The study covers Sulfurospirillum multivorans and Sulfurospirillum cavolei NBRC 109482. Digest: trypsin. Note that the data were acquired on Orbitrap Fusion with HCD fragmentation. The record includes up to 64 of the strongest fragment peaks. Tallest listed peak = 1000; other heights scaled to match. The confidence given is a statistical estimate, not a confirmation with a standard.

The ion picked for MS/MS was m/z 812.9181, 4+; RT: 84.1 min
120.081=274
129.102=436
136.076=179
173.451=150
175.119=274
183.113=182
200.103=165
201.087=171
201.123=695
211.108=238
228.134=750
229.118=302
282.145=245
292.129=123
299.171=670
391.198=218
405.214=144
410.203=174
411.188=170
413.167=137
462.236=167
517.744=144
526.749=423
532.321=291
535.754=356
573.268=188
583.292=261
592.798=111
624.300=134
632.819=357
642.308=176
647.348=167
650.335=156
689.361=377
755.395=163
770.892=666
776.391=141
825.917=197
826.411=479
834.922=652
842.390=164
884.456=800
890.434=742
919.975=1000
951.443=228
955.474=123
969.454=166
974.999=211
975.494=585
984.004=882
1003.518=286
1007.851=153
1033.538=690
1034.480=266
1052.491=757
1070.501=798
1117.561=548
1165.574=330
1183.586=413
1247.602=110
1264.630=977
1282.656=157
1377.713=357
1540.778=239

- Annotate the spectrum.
  175.119: y1 +R; 532.321: y4 +QTK; 647.348: y5 +D; 776.391: y6 +E; 890.434: y7 +N; 1003.518: y8 +I; 1117.561: y9 +N; 1264.630: y10 +F; 632.819: y10^2; 1377.713: y11 +I; 689.361: y11^2; 1540.778: y12 +Y; 770.892: y12^2; 834.922: y13^2 +Q; 884.456: y14^2 +V; 919.975: y15^2 +A; 984.004: y16^2 +Q; 1033.538: y17^2 +V; 229.118: b2 +EV; 969.454: b9; 1070.501: b10 +T; 535.754: b10^2; 1183.586: b11 +I; 1282.656: b12 +V; 1247.602: y10-NH3; 624.300: y10-NH3^2; 825.917: y13-H2O^2; 826.411: y13-NH3^2; 974.999: y16-H2O^2; 975.494: y16-NH3^2; 211.108: b2-H2O; 282.145: b3-H2O; 411.188: b4-H2O; 951.443: b9-H2O; 1052.491: b10-H2O; 526.749: b10-H2O^2; 1165.574: b11-H2O; 583.292: b11-H2O^2; 201.123: a2; 200.103: internal-QA; 201.087: internal-AE; 228.134: internal-VQ; 292.129: internal-QY; 299.171: internal-VQA; 391.198: internal-VQY; 405.214: internal-QYI; 413.167: internal-PEAD; 462.236: internal-AVQY; 120.081: immonium F; 136.076: immonium Y

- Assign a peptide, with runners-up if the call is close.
  EVAEKPEADTIVQAVQYIFNINEDQTKR
Probability correct: 99%

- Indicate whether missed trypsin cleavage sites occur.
  1 left uncut: after K27.

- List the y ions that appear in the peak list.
  y1, y4, y5, y6, y7, y8, y9, y10, y11, y12, y13, y14, y15, y16 and y17.